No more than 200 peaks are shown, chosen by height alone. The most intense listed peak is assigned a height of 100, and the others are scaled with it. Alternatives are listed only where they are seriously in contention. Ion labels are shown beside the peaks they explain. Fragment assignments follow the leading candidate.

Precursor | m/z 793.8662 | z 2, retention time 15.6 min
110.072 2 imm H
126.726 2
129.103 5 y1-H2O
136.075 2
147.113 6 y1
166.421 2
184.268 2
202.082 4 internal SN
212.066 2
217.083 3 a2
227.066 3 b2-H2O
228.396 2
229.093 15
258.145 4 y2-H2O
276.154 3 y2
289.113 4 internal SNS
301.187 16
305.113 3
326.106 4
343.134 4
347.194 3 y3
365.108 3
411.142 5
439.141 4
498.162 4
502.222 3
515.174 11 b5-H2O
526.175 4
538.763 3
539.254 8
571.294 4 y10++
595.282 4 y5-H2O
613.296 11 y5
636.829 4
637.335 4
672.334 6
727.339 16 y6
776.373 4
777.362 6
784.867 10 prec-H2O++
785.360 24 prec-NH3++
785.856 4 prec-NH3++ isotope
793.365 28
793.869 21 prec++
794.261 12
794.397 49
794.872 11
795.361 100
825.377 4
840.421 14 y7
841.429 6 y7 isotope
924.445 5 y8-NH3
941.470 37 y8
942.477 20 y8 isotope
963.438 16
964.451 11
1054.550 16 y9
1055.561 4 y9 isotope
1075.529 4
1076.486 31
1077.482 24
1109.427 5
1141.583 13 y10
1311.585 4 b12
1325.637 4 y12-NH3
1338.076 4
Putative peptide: EDSNSLTLNHEAEK
ID confidence: 99%
Mods: none; Formula: C64H103N19O28; Calculated mass: 1585.7220 Da; Backbone bonds with an ion: 9 of 13; From protein: Rab9 effector protein with kelch motifs (RABEPK, Q7Z6M1); Protein positions: 312-325; Observed mass: 1585.718 Da; Residues whose order the peaks leave open: E1-N4, H10-E11

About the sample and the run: The sample was prepared from Homo sapiens. Experimental condition: run type: fraction series; strain: Hep3B; material: cells; health: hepatocellular carcinoma; method: Q Exactive, data-dependent LC-MS/MS; fraction: fraction 15. Fragmentation was carried out by HCD.